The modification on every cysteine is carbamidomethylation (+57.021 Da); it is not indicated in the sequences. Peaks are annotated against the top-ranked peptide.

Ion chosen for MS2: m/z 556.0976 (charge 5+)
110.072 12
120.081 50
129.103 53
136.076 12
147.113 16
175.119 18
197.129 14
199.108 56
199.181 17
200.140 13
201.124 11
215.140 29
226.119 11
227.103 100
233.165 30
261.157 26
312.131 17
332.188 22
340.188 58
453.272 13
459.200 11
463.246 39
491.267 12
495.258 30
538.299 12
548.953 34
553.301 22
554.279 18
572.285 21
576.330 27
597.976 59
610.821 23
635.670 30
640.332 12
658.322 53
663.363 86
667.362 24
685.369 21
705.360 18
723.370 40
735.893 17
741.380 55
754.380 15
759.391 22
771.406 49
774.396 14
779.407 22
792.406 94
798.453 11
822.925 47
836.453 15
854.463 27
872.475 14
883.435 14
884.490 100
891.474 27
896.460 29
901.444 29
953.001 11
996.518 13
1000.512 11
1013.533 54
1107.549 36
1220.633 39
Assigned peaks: y1 +R 175.119, y3 +CK 463.246, y4 +I 576.330, y5 +S 663.363, y5^2+ 332.188, y6 +E 792.406, y7 +V 891.474, y9 +SE 1107.549, y9^2+ 554.279, y10 +L 1220.633, y10^2+ 610.821, y11^2+ +I 667.362, y12^2+ +H 735.893, y13^2+ +S 779.407, y14^2+ +S 822.925, y14^3+ 548.953, y15^2+ +F 896.460, y15^3+ 597.976, y16^2+ +L 953.001, y16^3+ 635.670, b7 759.391, b8 +I 872.475, y6-H2O 774.396, b5-H2O 553.301, b6-H2O 640.332, b7-H2O 741.380, b8-H2O 854.463, a2 215.140, int. AK 200.140, int. LS 201.124, int. LF-CO 233.165, int. LF 261.157, int. SSH 312.131, int. FSSH 459.200, H immonium 110.072, F immonium 120.081
Rank 1: ELAKESTILFSSHILSEVESICKR
Conf.: almost certain, 99%
PTMs: only the fixed ones
Chemical formula: C121H202N32O40S
Theoretical neutral mass: 2775.4477 Da
Mass error: +1.4 ppm
Cleavages seen: 15 of 23
Neutral mass: 2775.452 Da
Residues whose order the peaks leave open: E1-T7, S16-E17, C22-K23

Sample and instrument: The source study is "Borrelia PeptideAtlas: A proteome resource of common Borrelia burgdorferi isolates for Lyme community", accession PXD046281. Source organism: Borreliella burgdorferi.